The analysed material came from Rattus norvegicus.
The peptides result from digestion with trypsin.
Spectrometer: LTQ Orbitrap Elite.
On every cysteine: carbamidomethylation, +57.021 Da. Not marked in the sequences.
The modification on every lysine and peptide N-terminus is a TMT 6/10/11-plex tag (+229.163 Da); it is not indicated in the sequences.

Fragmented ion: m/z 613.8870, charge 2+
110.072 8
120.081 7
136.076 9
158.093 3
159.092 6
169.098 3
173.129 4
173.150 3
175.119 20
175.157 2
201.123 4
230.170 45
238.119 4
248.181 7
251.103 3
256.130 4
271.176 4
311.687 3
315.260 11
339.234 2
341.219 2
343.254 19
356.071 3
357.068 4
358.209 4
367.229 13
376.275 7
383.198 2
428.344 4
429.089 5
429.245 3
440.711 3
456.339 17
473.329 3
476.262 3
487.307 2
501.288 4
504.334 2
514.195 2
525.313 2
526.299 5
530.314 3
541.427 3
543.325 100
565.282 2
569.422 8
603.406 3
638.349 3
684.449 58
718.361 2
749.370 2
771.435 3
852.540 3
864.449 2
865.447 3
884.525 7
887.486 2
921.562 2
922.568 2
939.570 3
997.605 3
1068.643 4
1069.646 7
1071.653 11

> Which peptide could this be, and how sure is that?
LLIDPASIR 99%

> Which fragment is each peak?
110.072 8 unassigned
120.081 7 unassigned
136.076 9 unassigned
158.093 3 y1-NH3
159.092 6 unassigned
169.098 3 int PA
173.129 4 int SI-CO
173.150 3 unassigned
175.119 20 y1
175.157 2 unassigned
201.123 4 int SI
230.170 45 cleaved tag
238.119 4 int PAS-H2O
248.181 7 unassigned
251.103 3 unassigned
256.130 4 int PAS
271.176 4 y2-NH3
311.687 3 unassigned
315.260 11 a1
339.234 2 unassigned
341.219 2 unassigned
343.254 19 b1
356.071 3 unassigned
357.068 4 unassigned
358.209 4 y3-NH3
367.229 13 unassigned
376.275 7 unassigned
383.198 2 unassigned
428.344 4 a2
429.089 5 unassigned
429.245 3 y4-NH3
440.711 3 unassigned
456.339 17 b2
473.329 3 unassigned
476.262 3 unassigned
487.307 2 unassigned
501.288 4 unassigned
504.334 2 unassigned
514.195 2 unassigned
525.313 2 y5-H2O
526.299 5 y5-NH3
530.314 3 unassigned
541.427 3 a3
543.325 100 y5
565.282 2 unassigned
569.422 8 b3
603.406 3 unassigned
638.349 3 unassigned
684.449 58 b4
718.361 2 unassigned
749.370 2 unassigned
771.435 3 y7
852.540 3 b6
864.449 2 unassigned
865.447 3 unassigned
884.525 7 y8
887.486 2 unassigned
921.562 2 b7-H2O
922.568 2 b7-H2O iso1
939.570 3 b7
997.605 3 unassigned
1068.643 4 unassigned
1069.646 7 unassigned
1071.653 11 unassigned

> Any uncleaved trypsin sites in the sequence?
No.

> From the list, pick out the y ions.
y1, y5, y7 and y8.